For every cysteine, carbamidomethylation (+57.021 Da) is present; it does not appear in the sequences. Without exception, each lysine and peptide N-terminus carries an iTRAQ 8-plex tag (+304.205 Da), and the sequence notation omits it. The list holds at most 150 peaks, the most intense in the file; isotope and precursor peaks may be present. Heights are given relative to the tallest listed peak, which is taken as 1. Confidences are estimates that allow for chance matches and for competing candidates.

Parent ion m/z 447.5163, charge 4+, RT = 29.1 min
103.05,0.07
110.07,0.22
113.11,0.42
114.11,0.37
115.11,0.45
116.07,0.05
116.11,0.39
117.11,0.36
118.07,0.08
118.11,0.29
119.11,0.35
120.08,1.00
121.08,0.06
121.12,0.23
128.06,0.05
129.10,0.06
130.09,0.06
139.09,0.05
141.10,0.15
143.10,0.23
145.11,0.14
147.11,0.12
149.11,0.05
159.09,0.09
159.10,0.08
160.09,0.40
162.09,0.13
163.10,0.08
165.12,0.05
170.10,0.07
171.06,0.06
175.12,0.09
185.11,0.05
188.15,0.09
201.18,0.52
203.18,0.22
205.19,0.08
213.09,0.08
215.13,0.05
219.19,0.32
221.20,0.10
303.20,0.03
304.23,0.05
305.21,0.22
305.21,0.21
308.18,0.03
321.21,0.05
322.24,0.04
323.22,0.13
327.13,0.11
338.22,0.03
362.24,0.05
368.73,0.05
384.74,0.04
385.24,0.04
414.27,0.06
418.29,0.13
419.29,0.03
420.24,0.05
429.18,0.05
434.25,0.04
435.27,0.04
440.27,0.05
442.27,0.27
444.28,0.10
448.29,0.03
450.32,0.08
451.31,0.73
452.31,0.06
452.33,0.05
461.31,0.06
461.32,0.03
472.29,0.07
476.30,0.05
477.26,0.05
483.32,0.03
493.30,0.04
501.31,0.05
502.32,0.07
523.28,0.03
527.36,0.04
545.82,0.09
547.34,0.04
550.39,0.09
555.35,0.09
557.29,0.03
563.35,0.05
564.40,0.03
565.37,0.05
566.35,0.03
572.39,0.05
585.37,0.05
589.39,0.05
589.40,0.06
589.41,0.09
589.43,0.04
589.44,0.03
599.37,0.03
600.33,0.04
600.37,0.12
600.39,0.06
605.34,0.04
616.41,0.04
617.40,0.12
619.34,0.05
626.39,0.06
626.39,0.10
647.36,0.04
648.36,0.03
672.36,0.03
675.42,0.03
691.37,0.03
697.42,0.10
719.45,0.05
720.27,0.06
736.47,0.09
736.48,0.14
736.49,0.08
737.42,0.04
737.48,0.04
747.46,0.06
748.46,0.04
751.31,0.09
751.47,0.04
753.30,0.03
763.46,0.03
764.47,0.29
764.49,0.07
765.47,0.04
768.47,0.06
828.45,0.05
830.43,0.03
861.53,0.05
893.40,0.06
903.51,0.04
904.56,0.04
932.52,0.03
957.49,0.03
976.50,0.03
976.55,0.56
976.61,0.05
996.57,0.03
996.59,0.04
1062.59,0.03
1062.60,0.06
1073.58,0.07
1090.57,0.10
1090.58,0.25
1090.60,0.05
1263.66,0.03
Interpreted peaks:
451.31	y1 +K
550.39	y2 +V
461.31	b1 +R
617.40	b3 +GV
764.47	b4 +F
861.53	b5 +P
976.55	b6 +D
1090.60	b7 +N
619.34	b8^2 +F
501.31	b2-NH3
600.37	b3-NH3
747.46	b4-NH3
1073.58	b7-NH3
589.41	a3
736.48	a4
1062.60	a7
327.13	internal PDN
305.21	cleaved tag
113.11	reporter ion
114.11	reporter ion
115.11	reporter ion
116.11	reporter ion
117.11	reporter ion
118.11	reporter ion
119.11	reporter ion
121.12	reporter ion
452.31	y1 M+1
737.48	a4 M+1
748.46	b4-NH3 M+1
765.47	b4 M+1
Proposed peptide: RGVFPDNFVK (prob. 99%)
PTMs: only the fixed ones; Matched intensity: 38%; Backbone bonds with an ion: 8 of 9; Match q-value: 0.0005; Measured neutral mass: 1786.036 Da; Order taken from the database: G2-V3

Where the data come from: The specimen is from Mus musculus. Sample details: material: cultured fibroblast cells; time: 24 h treatment; medium: DMEM with 10% fetal bovine serum; mixed in run: normal NIH-3T3 and Ras-transformed NIH-3T3 cells treated with vehicle (DMSO), geldanamycin, PU-H71 or pochoxime A. Proteins were digested with trypsin. Measured on TripleTOF 5600.